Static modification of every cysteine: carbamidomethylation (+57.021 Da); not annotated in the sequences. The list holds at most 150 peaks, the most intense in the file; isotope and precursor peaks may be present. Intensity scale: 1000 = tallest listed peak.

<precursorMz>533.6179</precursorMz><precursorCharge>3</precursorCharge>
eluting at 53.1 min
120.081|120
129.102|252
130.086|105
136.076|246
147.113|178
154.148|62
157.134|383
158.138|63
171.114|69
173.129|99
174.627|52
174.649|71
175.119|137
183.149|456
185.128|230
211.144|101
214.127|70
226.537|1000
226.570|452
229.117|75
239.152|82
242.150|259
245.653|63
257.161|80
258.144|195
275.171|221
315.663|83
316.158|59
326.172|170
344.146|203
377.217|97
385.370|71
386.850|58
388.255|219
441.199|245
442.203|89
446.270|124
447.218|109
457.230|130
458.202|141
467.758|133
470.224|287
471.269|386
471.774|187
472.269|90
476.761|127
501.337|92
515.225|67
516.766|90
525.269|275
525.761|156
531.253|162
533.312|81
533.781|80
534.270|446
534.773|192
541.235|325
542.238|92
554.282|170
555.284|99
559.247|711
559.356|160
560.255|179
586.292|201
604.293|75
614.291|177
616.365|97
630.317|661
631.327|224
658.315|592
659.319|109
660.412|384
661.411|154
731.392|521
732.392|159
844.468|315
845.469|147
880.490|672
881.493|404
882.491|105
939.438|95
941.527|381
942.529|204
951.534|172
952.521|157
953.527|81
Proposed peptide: GRDETVPLDDIIQK - 0.99
PTMs: none
Formula: C68H115N19O25
Theoretical neutral mass: 1597.8312 Da
Precursor error: +0.4 ppm
Intensity explained: 46%
Cleavages seen: 11 of 13
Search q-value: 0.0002
From protein: Probable threonine--tRNA ligase, cytoplasmic (DAEQUDRAFT_733762, A0A165KRL3)
Position in protein: 700-713
Neutral mass: 1597.832 Da
Order not shown by the fragments: G1-R2, D3-E4
Peak identities:
mz,ion
559.25,b5
630.32,a6
658.32,b6
731.39,y6
471.27,y8^2+
941.53,y8
541.24,b5-18
844.47,y7
129.10,y1-18
441.20,int PLDD
631.33,a6 isotope
275.17,y2
388.26,y3
942.53,y8 isotope
344.15,int LDD
258.14,y2-17
471.77,y8^2+ isotope
560.26,b5 isotope
147.11,y1
326.17,int PLD
554.28,int PLDDI
531.25,a5
732.39,y6 isotope
845.47,y7 isotope
458.20,b4
457.23,int LDDI
659.32,b6 isotope
130.09,y1-17
555.28,int PLDDI isotope
616.37,y5
542.24,b5-18 isotope
501.34,y4
442.20,int PLDD isotope
257.16,y2-18
214.13,b2
Probable co-eluting peptide: LAGYTITGLR [z=2] - y1 175.12, b2 185.13, b3 242.15, y4 446.27, y5 559.36, y8 880.49

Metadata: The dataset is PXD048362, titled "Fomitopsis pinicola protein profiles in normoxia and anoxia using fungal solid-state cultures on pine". The analysed material came from Fomitopsis pinicola. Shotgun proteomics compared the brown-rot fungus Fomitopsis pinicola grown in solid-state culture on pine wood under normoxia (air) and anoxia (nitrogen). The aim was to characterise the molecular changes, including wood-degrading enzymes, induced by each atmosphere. The proteins underwent trypsin digestion. The measurements were made on Orbitrap Exploris 480.